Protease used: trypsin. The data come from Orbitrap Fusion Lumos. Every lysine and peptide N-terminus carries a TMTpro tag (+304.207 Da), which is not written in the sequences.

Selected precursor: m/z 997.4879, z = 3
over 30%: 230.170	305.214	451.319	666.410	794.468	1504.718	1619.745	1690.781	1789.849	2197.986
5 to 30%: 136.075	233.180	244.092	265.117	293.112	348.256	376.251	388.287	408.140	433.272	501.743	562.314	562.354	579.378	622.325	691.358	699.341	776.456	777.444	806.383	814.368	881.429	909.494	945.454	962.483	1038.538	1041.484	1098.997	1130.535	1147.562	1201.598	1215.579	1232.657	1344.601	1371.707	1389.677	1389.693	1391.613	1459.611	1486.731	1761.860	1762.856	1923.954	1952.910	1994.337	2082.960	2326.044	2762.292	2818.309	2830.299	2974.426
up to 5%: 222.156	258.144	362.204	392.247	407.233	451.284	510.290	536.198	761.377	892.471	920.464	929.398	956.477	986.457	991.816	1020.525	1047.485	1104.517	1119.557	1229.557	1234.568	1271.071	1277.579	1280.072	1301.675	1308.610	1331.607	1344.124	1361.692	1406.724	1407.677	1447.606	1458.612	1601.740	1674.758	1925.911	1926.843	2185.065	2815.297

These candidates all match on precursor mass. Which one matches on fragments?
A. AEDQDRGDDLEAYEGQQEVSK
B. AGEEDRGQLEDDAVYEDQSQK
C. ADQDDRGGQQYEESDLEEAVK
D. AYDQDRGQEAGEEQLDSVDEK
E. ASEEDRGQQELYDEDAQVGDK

AGEEDRGQLEDDAVYEDQSQK, labeled B. b and y ions matched: 5 for A, 25 for B, 3 for C, 4 for D and 2 for E.

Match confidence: near certain
Ion assignments: y(1)+ +K 451.32, y(2)+ +Q 579.38, y(3)+ +S 666.41, y(4)+ +Q 794.47, y(5)+ +D 909.49, y(6)+ +E 1038.54, y(7)+ +Y 1201.60, y(9)+ +AV 1371.71, y(10)+ +D 1486.73, y(16)+ 2185.07, b(1)+ +A 376.25, b(2)+ +G 433.27, b(3)+ +E 562.31, b(4)+ +E 691.36, b(5)+ +D 806.38, b(6)+ +R 962.48, b(8)+ +GQ 1147.56, b(10)+ +LE 1389.69, b(11)+ +D 1504.72, b(12)+ +D 1619.75, b(13)+ +A 1690.78, b(14)+ +V 1789.85, b(15)+ +Y 1952.91, b(16)++ +E 1041.48, b(17)++ +D 1099.00, y(2)-NH3+ 562.35, y(4)-H2O+ 776.46, y(4)-NH3+ 777.44, y(5)-NH3+ 892.47, y(6)-H2O+ 1020.53, y(19)-NH3++ 1271.07, b(6)-NH3+ 945.45, b(7)-NH3++ 501.74, b(8)-NH3+ 1130.54, a(1)+ 348.26, a(10)+ 1361.69, a(14)+ 1761.86, p-NH3+++ 991.82, internal-DQ 244.09, internal-YE-CO 265.12, internal-YE 293.11, internal-YED 408.14, internal-YEDQ 536.20, immonium Y 136.08, intact tag 305.21, a(14)+ 13C 1762.86